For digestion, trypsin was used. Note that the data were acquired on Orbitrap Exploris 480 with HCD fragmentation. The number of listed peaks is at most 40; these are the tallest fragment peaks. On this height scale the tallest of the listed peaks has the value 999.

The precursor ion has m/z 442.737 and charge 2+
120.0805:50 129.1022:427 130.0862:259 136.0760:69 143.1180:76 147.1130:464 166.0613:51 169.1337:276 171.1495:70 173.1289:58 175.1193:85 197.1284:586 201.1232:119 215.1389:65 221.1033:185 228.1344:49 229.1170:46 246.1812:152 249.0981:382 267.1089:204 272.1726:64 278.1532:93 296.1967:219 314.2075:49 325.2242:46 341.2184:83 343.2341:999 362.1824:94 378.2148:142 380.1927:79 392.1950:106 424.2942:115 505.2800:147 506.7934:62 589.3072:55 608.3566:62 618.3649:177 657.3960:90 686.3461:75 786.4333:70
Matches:
- EHILNMK (prob. 99%)
Matched intensity: 42%
Backbone bonds with an ion: 6 of 6
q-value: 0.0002
Measured neutral mass: 883.459 Da
Peaks accounted for:
120.0805 50 ?
129.1022 427 y1-H2O
130.0862 259 y1-NH3
136.0760 69 ?
143.1180 76 ?
147.1130 464 y1
166.0613 51 ?
169.1337 276 ?
171.1495 70 ?
173.1289 58 ?
175.1193 85 ?
197.1284 586 ?
201.1232 119 ?
215.1389 65 ?
221.1033 185 ?
228.1344 49 ?
229.1170 46 ?
246.1812 152 ?
249.0981 382 b2-H2O
267.1089 204 b2
272.1726 64 ?
278.1532 93 y2
296.1967 219 ?
314.2075 49 ?
325.2242 46 ?
341.2184 83 ILN internal
343.2341 999 ?
362.1824 94 b3-H2O
378.2148 142 y6^2
380.1927 79 b3
392.1950 106 y3
424.2942 115 ?
505.2800 147 y4
506.7934 62 ?
589.3072 55 b5-H2O
608.3566 62 ?
618.3649 177 y5
657.3960 90 ?
686.3461 75 ?
786.4333 70 ?